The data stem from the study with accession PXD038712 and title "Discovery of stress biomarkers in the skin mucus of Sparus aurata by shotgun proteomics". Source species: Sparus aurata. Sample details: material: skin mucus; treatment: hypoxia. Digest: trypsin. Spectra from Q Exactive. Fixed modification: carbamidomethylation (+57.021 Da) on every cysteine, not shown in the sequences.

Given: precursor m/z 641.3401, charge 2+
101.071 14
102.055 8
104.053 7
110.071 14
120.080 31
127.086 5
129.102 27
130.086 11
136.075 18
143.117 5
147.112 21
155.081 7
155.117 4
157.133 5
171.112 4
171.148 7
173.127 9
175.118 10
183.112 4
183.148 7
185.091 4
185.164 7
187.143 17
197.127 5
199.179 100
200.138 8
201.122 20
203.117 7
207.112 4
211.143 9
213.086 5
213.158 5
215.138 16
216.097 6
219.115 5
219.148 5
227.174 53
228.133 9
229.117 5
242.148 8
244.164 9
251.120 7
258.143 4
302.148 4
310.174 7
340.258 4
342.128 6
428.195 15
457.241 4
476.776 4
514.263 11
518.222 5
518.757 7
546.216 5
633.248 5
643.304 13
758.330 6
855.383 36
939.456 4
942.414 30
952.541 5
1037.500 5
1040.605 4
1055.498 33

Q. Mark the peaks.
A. 147.112 is y1 +K, 310.174 is y2 +Y, 457.241 is y3 +F, 514.263 is y4 +G, 643.304 is y5 +E, 758.330 is y6 +D, 855.383 is y7 +P, 428.195 is y7²⁺, 942.414 is y8 +S, 1055.498 is y9 +I, 227.174 is b2 +LI, 340.258 is b3 +I, 129.102 is y1-H2O, 130.086 is y1-NH3, 199.179 is a2, 173.127 is IS-CO internal, 183.112 is IS-H2O internal, 185.091 is SP internal, 201.122 is IS internal, 213.086 is PD internal, 342.128 is PDE internal, 546.216 is PDEGF internal, 102.055 is immonium E, 120.080 is immonium F, 136.075 is immonium Y

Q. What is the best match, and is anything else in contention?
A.
1) LIISPDEGFYK (0.99)

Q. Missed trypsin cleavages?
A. No.

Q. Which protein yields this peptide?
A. NEDD8-conjugating enzyme UBC12 (ube2m, A0A671W3I1), residues 64 to 74.

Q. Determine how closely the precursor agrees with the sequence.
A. The calculated m/z comes out at 641.3399, for an error of +0.3 ppm.